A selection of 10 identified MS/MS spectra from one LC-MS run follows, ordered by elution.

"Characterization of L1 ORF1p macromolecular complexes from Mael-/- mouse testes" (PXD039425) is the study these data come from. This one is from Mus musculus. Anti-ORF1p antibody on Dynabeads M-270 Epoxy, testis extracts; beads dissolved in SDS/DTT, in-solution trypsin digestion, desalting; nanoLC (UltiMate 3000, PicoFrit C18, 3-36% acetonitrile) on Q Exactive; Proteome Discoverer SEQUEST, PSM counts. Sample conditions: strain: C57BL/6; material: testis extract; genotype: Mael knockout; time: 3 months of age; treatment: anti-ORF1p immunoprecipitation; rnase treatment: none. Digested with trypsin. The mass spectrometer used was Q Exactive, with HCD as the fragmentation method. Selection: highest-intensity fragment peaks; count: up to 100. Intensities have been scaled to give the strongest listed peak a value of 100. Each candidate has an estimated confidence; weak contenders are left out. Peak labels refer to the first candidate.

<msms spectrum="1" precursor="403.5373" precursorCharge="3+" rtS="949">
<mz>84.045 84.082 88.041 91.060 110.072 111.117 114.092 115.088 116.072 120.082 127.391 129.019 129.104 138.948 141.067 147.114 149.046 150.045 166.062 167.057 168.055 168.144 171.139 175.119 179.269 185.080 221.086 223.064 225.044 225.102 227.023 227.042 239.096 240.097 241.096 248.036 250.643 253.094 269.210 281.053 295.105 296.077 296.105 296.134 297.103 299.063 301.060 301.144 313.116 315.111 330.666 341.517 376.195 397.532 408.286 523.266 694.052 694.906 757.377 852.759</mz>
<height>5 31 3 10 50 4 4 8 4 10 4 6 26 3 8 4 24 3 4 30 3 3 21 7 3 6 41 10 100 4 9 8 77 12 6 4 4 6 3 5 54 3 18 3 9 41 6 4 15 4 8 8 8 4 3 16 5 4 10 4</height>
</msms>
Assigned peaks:
ion	m/z
imm K-NH3	84.082
imm D	88.041
imm H	110.072
imm F	120.082
y1	175.119
a3	296.134
y5++	330.666
y8+++	341.517
y3	376.195
precursor-H2O+++	397.532
y4	523.266
y6	757.377
ID: ADHKPHFNSR
Match probability: 90%
Other contenders: nothing close
Precursor error: +4.5 ppm | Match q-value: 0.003 | Protein match: Sorting nexin-16 (Snx16, Q8C080) | Position in protein: 314-323 | Residues the ladder does not order: A1-D2, H3-K4, N8-S9

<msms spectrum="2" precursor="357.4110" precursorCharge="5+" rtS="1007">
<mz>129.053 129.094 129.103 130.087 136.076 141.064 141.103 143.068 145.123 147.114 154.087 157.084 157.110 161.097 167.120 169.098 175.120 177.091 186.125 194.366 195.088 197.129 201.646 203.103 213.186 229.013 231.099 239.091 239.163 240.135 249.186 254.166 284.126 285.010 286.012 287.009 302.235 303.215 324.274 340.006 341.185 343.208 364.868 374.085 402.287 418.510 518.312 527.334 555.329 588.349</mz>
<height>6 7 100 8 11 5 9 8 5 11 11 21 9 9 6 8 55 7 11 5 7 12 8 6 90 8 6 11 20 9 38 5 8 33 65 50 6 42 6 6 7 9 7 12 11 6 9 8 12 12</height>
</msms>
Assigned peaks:
ion	m/z
y1-H2O	157.110
y1	175.120
y3++	201.646
b2	254.166
y2	303.215
y6++	343.208
y3	402.287
a5	527.334
b5	555.329
y5	588.349
ID: RPTSIKTEGKPADVKR
Match probability: 90%
Other contenders: nothing close
Precursor error: +4.2 ppm | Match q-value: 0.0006 | Protein match: Microtubule-associated protein 4 (Map4, P27546) | Position in protein: 806-821 | Residues the ladder does not order: R1-P2, T3-I5, K6-K10, A12-D13

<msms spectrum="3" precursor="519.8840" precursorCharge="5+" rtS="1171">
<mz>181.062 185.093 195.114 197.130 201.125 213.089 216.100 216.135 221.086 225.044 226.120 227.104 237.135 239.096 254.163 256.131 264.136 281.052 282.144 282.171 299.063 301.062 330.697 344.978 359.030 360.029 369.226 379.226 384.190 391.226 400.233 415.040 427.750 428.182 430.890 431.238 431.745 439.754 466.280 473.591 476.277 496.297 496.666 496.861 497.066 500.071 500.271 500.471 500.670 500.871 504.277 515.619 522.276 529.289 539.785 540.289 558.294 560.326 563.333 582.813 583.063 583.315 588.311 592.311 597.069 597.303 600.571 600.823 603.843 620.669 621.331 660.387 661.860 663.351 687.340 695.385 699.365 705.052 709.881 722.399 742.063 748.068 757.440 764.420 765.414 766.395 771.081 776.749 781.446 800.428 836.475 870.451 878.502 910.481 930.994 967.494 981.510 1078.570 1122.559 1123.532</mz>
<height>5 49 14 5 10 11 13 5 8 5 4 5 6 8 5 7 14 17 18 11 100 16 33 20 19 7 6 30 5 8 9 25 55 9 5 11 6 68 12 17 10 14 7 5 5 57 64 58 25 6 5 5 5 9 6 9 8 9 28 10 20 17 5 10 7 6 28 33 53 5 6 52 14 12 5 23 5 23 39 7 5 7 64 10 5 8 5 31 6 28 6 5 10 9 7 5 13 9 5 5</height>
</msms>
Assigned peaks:
ion	m/z
b2	197.130
internal PAS	256.131
internal PASQ	384.190
y6++	391.226
y3	400.233
internal PDSQ	428.182
y7-NH3++	431.238
y7++	439.754
y12+++	473.591
y8++	496.297
y22^5	500.071
y22^5 iso1	500.271
y22^5 iso2	500.471
y22^5 iso3	500.670
y9++	560.326
y15+++	588.311
y10++	603.843
y16+++	620.669
internal PRPESK	695.385
y18+++	705.052
y12++	709.881
y6-NH3	764.420
y13-NH3++	765.414
y20+++	776.749
y6	781.446
y21+++	800.428
y7	878.502
ID: VPASQPRPESKPDSQIPPQRPQR
Match probability: 99%
Other contenders: nothing close
Precursor error: +6.1 ppm | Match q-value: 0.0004 | Protein match: Ras GTPase-activating protein-binding protein 1 (G3bp1, P97855) | Position in protein: 275-297 | Residues the ladder does not order: S4-Q5, P6-R7, E9-K11, P12-D13, P18-R20, P21-R23
Looks chimeric with: SPPPPPPPPR, charge 2, m/z 519.79; its peaks: b2 185.093, y3 369.226, y4 466.280, y5 563.333, y6 660.387, y7 757.440

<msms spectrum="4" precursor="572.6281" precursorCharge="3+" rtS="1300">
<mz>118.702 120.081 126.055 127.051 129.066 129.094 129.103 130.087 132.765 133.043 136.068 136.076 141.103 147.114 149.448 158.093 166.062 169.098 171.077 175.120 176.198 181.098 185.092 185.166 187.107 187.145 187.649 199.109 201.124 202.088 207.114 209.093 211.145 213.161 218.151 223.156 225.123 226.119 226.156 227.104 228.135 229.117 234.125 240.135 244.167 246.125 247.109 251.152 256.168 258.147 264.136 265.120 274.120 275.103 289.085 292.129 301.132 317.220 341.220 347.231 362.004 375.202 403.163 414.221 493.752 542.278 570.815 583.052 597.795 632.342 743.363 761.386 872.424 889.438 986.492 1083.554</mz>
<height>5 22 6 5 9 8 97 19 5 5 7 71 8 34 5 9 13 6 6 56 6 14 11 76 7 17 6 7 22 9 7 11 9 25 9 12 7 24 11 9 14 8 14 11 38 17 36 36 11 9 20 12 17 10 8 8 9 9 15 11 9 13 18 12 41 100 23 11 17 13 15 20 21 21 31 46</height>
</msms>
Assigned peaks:
ion	m/z
imm Y	136.076
a2	185.166
b2	213.161
b3	341.220
y3	375.202
y8++	493.752
y9++	542.278
y10-H2O++	597.795
y5	632.342
y6-H2O	743.363
y6	761.386
y7-NH3	872.424
y7	889.438
y8	986.492
y9	1083.554
ID: LVQYEPPQEEKRAE
Match probability: 99%
Other contenders: nothing close
Precursor error: +5.7 ppm | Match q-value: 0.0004 | Protein match: c-Myc-binding protein (Mycbp, Q9EQS3) | Position in protein: 90-103 | Residues the ladder does not order: L1-V2, Y4-E5, E10-K11, R12-E14

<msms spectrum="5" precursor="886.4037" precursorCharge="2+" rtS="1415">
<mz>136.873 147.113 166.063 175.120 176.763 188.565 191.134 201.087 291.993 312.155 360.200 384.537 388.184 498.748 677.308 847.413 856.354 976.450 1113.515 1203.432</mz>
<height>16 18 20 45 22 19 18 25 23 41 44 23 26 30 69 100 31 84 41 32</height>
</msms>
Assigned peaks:
ion	m/z
y1	175.120
internal AE	201.087
b3-H2O	312.155
y3	360.200
y6	677.308
y8	847.413
y9	976.450
y10	1113.515
ID: ESLAEEHEGLMGEGQR
Match probability: 90%
Other contenders: nothing close
Precursor error: +4.8 ppm | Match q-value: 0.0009 | Protein match: Cleavage and polyadenylation specificity factor subunit 1 (Cpsf1, Q9EPU4) | Position in protein: 167-182 | Residues the ladder does not order: E1-E6, G9-L10, M11-E13, G14-Q15

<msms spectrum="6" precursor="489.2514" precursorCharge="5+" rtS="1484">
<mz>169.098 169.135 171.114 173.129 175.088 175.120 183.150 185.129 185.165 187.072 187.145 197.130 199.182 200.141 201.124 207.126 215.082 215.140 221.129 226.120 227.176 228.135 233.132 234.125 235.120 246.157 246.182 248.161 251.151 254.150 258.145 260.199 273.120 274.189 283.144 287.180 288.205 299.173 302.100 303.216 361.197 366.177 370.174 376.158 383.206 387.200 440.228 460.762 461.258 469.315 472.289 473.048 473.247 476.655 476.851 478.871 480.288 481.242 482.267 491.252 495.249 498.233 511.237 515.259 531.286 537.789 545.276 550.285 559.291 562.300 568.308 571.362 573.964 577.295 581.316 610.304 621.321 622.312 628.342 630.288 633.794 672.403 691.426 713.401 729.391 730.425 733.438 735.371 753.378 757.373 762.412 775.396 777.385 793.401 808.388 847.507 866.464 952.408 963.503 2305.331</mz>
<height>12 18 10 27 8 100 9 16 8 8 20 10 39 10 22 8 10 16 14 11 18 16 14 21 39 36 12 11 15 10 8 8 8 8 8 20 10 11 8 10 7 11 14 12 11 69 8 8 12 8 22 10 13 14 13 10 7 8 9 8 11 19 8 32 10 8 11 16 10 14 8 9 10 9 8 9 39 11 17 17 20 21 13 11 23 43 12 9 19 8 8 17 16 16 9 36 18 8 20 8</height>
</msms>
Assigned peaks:
ion	m/z
y1	175.120
b2-CH4SO	197.130
a2	233.132
y2-NH3	273.120
internal DLH	366.177
y3-NH3	370.174
b3	376.158
y3	387.200
y8-H2O++	473.247
y4-NH3	498.233
y4	515.259
y10-H2O++	550.285
y10++	559.291
b5-CH4SO	562.300
y15+++	573.964
y5	628.342
y6	729.391
y13++	735.371
y8	963.503
ID: M[+15.9949]IDLHPHLNTHGPPHTLQPDR
Match probability: 85%
Other contenders: MIDLHPH[+15.9949]LNTHGPPHTLQPDR 10%
Same sequence; the site is what is uncertain.
Precursor error: +7.5 ppm | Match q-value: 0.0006 | Residues the ladder does not order: M1-D3, L4-P6, H7-L8, N9-H11, G12-P13, P14-H15, P19-D20

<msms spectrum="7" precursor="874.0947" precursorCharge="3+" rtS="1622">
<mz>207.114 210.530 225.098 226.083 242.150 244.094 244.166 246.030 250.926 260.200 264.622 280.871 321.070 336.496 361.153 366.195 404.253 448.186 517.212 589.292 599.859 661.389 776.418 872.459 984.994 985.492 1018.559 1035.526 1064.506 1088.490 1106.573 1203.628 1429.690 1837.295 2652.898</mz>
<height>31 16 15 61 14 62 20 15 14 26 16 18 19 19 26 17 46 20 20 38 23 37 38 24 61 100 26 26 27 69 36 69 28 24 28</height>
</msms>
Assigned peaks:
ion	m/z
b3-H2O	244.094
y2	260.200
y4	404.253
b5-H2O	448.186
y7	661.389
y8	776.418
y20++	984.994
y20++ iso1	985.492
y10	1018.559
y12	1203.628
ID: SSSFGSVSTSSTSSKGQLEDSAVGSLK
Match probability: 90%
Other contenders: nothing close
Precursor error: +4.2 ppm | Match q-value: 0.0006 | Protein match: Sorting nexin-16 (Snx16, Q8C080) | Position in protein: 27-53 | Residues the ladder does not order: S1-V7, S8-K15, G16-Q17, L18-E19, S21-V23, G24-S25, L26-K27

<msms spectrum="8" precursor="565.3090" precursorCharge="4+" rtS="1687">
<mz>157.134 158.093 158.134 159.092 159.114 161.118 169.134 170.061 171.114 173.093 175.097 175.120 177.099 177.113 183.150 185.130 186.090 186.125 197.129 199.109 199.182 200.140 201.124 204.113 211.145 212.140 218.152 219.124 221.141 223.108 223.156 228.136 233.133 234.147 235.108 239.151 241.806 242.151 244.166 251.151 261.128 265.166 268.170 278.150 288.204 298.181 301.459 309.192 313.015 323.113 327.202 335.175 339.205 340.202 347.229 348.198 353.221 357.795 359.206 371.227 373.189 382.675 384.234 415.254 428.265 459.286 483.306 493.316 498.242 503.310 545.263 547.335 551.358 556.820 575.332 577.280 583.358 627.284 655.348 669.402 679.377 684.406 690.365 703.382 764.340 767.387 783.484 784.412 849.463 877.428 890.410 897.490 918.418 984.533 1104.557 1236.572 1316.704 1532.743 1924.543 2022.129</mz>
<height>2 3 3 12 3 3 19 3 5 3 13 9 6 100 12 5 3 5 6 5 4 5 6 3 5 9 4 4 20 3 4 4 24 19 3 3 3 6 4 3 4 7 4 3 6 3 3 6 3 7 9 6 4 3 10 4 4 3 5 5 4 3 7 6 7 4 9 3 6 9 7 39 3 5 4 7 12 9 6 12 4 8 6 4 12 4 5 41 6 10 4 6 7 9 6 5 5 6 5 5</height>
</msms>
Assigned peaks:
ion	m/z
b2-CH4SO	197.129
a2	233.133
b2	261.128
y2	278.150
y3	335.175
y6++	382.675
y4	498.242
y5	627.284
y6	764.340
y15++	849.463
y7	877.428
y9	1104.557
ID: M[+15.9949]ITAKPGKTPIQVLHEYGMK
Match probability: 90%
Other contenders: nothing close
Precursor error: +4.7 ppm | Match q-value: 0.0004 | Protein match: Interferon-inducible double-stranded RNA-dependent protein kinase activator A (Prkra, Q9WTX2) | Position in protein: 26-45 | Residues the ladder does not order: M1-I2, T3-K5, P6-I11, Q12-V13, M19-K20

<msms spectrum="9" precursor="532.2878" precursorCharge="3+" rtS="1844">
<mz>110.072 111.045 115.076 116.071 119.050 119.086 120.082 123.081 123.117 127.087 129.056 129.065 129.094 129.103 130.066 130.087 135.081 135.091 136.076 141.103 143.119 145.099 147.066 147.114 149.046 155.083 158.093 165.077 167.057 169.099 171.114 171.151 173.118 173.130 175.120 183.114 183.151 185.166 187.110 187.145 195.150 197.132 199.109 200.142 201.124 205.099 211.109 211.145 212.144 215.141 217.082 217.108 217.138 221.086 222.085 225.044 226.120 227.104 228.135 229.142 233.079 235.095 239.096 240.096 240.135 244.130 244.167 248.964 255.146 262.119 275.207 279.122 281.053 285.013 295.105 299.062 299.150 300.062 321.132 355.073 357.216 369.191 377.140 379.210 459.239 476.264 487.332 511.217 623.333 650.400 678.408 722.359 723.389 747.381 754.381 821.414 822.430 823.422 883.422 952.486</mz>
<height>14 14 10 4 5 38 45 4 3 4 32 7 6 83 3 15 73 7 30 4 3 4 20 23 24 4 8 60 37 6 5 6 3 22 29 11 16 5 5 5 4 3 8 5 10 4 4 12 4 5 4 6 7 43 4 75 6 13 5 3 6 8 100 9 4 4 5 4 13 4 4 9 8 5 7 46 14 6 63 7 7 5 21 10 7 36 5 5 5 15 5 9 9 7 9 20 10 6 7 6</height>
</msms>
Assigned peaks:
ion	m/z
imm F	120.082
y1-NH3	158.093
y1	175.120
a2	200.142
b2-NH3	211.109
b2	228.135
y3	379.210
y4-NH3	459.239
y4	476.264
y5	623.333
y6	754.381
y7	883.422
ID: LNDKLKEMFPGFR
Match probability: 90%
Other contenders: nothing close
Precursor error: +4.9 ppm | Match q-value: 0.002 | Protein match: Sorting nexin-16 (Snx16, Q8C080) | Position in protein: 151-163 | Residues the ladder does not order: L1-N2, D3-K6, G11-F12

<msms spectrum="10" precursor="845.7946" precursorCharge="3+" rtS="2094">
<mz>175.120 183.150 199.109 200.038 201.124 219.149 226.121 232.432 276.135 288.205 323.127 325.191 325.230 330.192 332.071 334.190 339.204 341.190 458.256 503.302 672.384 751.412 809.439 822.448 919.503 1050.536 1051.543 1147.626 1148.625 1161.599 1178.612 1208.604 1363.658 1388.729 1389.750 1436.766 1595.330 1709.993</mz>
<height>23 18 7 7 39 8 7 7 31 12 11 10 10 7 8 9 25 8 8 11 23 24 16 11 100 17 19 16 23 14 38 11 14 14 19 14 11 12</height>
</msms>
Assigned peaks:
ion	m/z
y1	175.120
b2	201.124
internal QP	226.121
internal FQ	276.135
internal QPV	325.191
internal PVH	334.190
internal PIQ	339.204
y4	503.302
b6	672.384
y6	751.412
b7	809.439
y7	822.448
y8	919.503
y9	1050.536
y9 iso1	1051.543
b10	1147.626
y10	1178.612
y12	1388.729
ID: TVFQPVHPIQPIQMPAFTTVQR
Match probability: 99%
Other contenders: nothing close
Precursor error: +6.0 ppm | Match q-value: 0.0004 | Protein match: CCR4-NOT transcription complex subunit 10 (Cnot10, Q8BH15) | Position in protein: 722-743 | Residues the ladder does not order: T1-V2, F3-V6, P8-Q10, P11-I12, F17-T18, T19-Q21